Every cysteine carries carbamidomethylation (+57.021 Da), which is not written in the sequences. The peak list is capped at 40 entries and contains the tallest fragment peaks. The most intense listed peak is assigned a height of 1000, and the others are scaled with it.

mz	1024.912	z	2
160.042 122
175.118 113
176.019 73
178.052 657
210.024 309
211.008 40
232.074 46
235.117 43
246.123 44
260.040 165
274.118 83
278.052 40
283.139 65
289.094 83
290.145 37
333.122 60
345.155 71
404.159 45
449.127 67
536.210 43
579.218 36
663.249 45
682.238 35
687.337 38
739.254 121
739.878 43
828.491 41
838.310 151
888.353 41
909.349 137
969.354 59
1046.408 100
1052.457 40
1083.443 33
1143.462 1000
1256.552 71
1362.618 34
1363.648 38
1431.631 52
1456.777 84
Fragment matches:
| m/z | ion |
|---|---|
| 1143.46 | y9 |
| 838.31 | y6 |
| 909.35 | y7 |
| 739.25 | y5 |
| 175.12 | y1 |
| 1046.41 | y8 |
| 289.09 | internal-CQ |
| 274.12 | b2 |
| 1256.55 | y10 |
| 345.16 | b3 |
| 449.13 | internal-CCQ |
| 232.07 | internal-AC |
| 246.12 | a2 |
| 235.12 | internal-PH |
| 888.35 | y14(2+) |
| 290.15 | y2 |
| 579.22 | y4 |
Interpretation: SWACCQLPHAVCCEDR
Probability correct: 0.99
Chemical formula: C82H125N27O27S4 | Monoisotopic mass: 2047.8121 Da | Explained intensity: 51% | Backbone bonds with an ion: 11 of 15 | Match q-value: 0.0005 | Cleavage: one end was not made by the enzyme | Order taken from the database: S1-W2, C4-Q6, C13-E14

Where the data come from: The sample was sourced from Mus musculus. The enzyme used for digestion was trypsin. Acquisition was done on Q Exactive HF. The peak lists were processed by MaxQuant, which moves fragments of known charge to their 1+ m/z.